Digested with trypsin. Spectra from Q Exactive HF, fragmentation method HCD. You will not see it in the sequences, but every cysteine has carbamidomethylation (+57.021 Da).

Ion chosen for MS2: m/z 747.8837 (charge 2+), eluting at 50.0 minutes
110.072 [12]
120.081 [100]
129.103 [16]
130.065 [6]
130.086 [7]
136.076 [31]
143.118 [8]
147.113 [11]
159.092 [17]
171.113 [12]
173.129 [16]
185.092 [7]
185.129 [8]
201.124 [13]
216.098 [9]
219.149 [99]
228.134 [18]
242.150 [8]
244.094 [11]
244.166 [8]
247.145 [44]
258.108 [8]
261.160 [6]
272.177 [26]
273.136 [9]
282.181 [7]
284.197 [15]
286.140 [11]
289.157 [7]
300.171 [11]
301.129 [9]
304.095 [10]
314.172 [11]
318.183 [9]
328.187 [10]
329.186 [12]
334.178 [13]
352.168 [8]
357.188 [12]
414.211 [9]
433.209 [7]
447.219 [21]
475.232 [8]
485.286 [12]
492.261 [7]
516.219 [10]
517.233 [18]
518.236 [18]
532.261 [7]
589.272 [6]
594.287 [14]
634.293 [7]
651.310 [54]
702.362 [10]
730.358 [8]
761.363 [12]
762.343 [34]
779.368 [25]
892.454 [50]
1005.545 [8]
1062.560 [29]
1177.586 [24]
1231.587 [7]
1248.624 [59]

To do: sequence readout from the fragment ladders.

Since the precursor at m/z 747.8837 has charge 2+, its neutral mass is 1493.753 Da.

From a start of water plus a proton (19.018), the y ions read from the C-terminal end:
y1 147.113: +128.095 = K
y? 447.219: +300.106 = possibly H + Y, or N + W (order not shown)
y? 594.287: +147.068 = F
y? 651.310: +57.023 = G
y? 779.368: +128.058 = Q
y? 892.454: +113.086 = L/I
y? 1005.545: +113.091 = L/I
y? 1062.560: +57.015 = G
y? 1177.586: +115.026 = D
y? 1248.624: +71.038 = A
From the last y ion up to MH+: 246.14 = possibly F + V (order not shown)

b series, reading in from the N-terminus, initial value a proton (1.007):
b2 247.145: +246.138 = possibly F + V (order not shown)
b3 318.183: +71.038 = A
b4 433.209: +115.026 = D

Partial sequence: [gap 246.138]ADGLLQGF[gap 300.106]K. Any L could be I.

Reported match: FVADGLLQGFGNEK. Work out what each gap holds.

Gap 246.138 -> FV (246.137)
Gap 300.106 -> GNE (300.107)
Its calculated mass is 1493.751 Da, and the precursor gives 1493.753.

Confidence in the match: 99%
What each peak is: 147.11 (y1), 447.22 (y4), 594.29 (y5), 651.31 (y6), 779.37 (y7), 892.45 (y8), 1005.55 (y9), 1062.56 (y10), 1177.59 (y11), 1248.62 (y12), 247.15 (b2), 318.18 (b3), 433.21 (b4), 129.10 (y1-H2O), 130.09 (y1-NH3), 761.36 (y7-H2O), 762.34 (y7-NH3), 1231.59 (y12-NH3), 300.17 (b3-H2O), 219.15 (a2), 143.12 (int VA-CO), 171.11 (int VA), 216.10 (int NE-CO), 242.15 (int LQ), 244.09 (int NE), 284.20 (int GLL), 286.14 (int VAD), 120.08 (imm F)